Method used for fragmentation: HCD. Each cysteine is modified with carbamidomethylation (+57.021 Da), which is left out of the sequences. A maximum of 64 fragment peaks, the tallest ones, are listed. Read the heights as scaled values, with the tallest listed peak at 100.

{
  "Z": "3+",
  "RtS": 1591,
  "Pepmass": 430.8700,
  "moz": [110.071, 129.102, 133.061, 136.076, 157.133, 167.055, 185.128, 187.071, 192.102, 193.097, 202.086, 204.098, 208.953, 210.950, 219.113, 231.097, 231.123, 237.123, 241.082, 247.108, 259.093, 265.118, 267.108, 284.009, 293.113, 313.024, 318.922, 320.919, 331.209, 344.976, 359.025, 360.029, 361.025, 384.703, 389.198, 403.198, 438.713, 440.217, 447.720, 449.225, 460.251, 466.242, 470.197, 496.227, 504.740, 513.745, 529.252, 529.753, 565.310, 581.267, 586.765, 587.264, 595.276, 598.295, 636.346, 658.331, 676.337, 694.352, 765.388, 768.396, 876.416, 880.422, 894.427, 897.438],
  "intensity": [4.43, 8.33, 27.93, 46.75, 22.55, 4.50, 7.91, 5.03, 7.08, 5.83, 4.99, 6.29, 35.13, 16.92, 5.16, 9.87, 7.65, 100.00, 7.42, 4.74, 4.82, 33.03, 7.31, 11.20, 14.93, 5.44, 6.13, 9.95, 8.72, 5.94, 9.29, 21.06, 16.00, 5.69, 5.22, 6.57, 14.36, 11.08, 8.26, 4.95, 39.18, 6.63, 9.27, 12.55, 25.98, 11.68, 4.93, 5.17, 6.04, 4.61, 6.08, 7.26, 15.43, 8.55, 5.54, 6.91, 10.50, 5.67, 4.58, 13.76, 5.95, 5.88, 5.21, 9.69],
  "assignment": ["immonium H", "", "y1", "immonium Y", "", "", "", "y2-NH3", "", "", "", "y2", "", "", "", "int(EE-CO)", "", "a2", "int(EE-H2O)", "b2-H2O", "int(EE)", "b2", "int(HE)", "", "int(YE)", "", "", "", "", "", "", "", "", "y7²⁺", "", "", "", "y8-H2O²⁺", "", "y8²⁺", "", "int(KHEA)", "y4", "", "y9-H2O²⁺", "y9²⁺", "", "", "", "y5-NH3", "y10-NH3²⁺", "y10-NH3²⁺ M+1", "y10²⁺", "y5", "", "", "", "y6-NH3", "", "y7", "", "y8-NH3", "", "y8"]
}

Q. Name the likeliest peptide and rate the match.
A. {"TYEEGLKHEAN": 0.99}